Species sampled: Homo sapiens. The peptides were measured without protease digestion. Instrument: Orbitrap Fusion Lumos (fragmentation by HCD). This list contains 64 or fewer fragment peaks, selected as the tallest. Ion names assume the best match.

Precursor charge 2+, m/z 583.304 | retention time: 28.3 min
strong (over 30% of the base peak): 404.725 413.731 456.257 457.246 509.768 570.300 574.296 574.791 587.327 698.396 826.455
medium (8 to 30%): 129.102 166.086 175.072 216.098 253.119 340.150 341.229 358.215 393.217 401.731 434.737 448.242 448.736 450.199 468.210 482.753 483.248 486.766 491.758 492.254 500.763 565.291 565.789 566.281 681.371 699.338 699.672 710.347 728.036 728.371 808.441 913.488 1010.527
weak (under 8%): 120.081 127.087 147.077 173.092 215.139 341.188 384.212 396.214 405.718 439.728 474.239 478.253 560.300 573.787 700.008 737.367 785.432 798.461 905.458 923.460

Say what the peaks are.
y(1) at 166.086, y(2) at 253.119, y(3) at 340.150, y(4) at 468.210, y(6) at 710.347, b(3) at 341.229, b(4) at 456.257, b(5) at 570.300, b(6) at 698.396, b(7) at 826.455, b(7) 2+ at 413.731, b(8) at 913.488, b(8) 2+ at 457.246, b(9) 2+ at 500.763, y(4)-H2O at 450.199, b(6)-NH3 at 681.371, b(6)-NH3 2+ at 341.188, b(7)-H2O at 808.441, b(7)-H2O 2+ at 404.725, b(8)-H2O 2+ at 448.242, b(8)-NH3 2+ at 448.736, b(9)-H2O 2+ at 491.758, b(9)-NH3 2+ at 492.254, a(7) at 798.461, parent-H2O 2+ at 574.296, parent-NH3 2+ at 574.791, internal SS-CO at 147.077, internal SS at 175.072, internal QS at 216.098, imm. F at 120.081

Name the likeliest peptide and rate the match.
RIADNKQSSF
Est. probability: 99%

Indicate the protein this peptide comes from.
Inter-alpha-trypsin inhibitor heavy chain H1 (ITIH1, P19827), residues 514 to 523.

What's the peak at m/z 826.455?
That's b(7) at m/z 826.455, in other words the first 7 residues (RIADNKQ), charge 1+.